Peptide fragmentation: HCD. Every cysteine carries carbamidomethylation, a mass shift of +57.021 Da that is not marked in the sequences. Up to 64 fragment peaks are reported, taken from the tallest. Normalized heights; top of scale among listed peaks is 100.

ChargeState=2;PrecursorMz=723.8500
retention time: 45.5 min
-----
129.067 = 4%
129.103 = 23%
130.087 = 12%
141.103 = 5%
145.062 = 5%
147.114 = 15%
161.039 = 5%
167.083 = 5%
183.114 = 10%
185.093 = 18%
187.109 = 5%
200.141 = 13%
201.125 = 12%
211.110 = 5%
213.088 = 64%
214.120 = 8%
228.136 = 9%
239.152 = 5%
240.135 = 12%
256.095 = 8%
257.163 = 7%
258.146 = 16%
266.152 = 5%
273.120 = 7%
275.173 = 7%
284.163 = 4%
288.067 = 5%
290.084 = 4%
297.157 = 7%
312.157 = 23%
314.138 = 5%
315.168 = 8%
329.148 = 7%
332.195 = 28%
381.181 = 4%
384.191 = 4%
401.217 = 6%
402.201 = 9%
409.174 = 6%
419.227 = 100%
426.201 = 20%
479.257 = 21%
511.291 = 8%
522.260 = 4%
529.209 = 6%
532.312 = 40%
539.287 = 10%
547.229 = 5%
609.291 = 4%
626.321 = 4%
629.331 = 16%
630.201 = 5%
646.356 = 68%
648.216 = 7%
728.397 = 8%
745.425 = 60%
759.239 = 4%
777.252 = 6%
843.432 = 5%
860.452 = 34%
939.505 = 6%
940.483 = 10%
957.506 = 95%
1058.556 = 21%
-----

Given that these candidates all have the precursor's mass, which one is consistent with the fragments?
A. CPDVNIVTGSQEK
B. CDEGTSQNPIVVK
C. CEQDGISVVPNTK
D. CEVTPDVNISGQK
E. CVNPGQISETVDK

It is D, CEVTPDVNISGQK.

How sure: high
Fragment annotation: 147.114: y1, 275.173: y2, 332.195: y3, 419.227: y4, 532.312: y5, 646.356: y6, 745.425: y7, 860.452: y8, 957.506: y9, 479.257: y9^2, 1058.556: y10, 290.084: b2, 129.103: y1-18, 130.087: y1-17, 257.163: y2-18, 258.146: y2-17, 315.168: y3-17, 401.217: y4-18, 402.201: y4-17, 629.331: y6-17, 728.397: y7-17, 843.432: y8-17, 940.483: y9-17, 145.062: int(SG), 183.114: int(VT-18), 185.093: int(PD-28), 200.141: int(NI-28), 201.125: int(VT), 213.088: int(PD), 214.120: int(VN), 228.136: int(NI), 273.120: int(SGQ), 312.157: int(PDV), 314.138: int(TPD), 329.148: int(DVN), 426.201: int(PDVN), 539.287: int(PDVNI), 626.321: int(PDVNIS)